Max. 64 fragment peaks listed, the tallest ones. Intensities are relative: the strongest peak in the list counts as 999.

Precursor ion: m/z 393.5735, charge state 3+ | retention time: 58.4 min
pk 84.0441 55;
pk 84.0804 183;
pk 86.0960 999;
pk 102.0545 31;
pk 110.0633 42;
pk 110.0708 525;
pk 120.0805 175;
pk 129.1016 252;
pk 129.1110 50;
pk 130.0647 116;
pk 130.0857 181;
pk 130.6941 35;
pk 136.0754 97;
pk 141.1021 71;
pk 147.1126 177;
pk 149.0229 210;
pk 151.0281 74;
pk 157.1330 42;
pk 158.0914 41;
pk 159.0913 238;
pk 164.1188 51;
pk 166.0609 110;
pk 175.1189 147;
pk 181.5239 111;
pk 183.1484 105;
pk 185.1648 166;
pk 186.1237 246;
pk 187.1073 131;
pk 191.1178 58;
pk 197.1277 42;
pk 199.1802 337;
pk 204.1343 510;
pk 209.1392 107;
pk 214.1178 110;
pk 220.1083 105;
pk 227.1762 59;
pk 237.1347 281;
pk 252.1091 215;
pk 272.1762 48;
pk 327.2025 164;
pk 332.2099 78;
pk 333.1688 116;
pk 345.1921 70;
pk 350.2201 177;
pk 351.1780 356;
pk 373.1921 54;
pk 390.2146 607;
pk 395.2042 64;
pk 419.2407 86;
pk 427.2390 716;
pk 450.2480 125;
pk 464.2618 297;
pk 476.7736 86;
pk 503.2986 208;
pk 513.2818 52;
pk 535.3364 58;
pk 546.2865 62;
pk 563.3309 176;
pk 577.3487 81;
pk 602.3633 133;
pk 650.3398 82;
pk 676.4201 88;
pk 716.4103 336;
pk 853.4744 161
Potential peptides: {"LLVHNVIWGK": "99%"}
Chemical formula: C57H91N15O12; Monoisotopic mass: 1177.6972 Da; Precursor mass error: +1.3 ppm; Explained intensity: 75%; Organism: Toxoplasma gondii; Neutral mass: 1177.699 Da
Peak assignments:
ion	m/z
imm(K-NH3)	84.0804
imm(L/I)	86.0960
imm(H)	110.0708
y1-H2O	129.1016
y1-NH3	130.0857
y1	147.1126
imm(W)	159.0913
y2-H2O	186.1237
y2-NH3	187.1073
a2	199.1802
y2	204.1343
internal-VH-CO	209.1392
internal-NV	214.1178
b2	227.1762
internal-VH	237.1347
internal-HN	252.1091
internal-NVI	327.2025
internal-LVH	350.2201
internal-VHN	351.1780
y3-NH3	373.1921
y3	390.2146
y7²⁺	427.2390
internal-VHNV	450.2480
internal-LVHN	464.2618
y8²⁺	476.7736
y4	503.2986
internal-NVIW	513.2818
b5	577.3487
y5	602.3633
b6	676.4201
y6	716.4103
y7	853.4744

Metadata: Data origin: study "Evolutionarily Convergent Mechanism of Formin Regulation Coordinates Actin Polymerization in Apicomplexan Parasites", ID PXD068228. The sample comes from Toxoplasma gondii ME49. Conditions of this sample: strain: ME49; extract: in-gel tryptic digest. Protein cleavage by trypsin. The instrument in this experiment was Orbitrap Eclipse.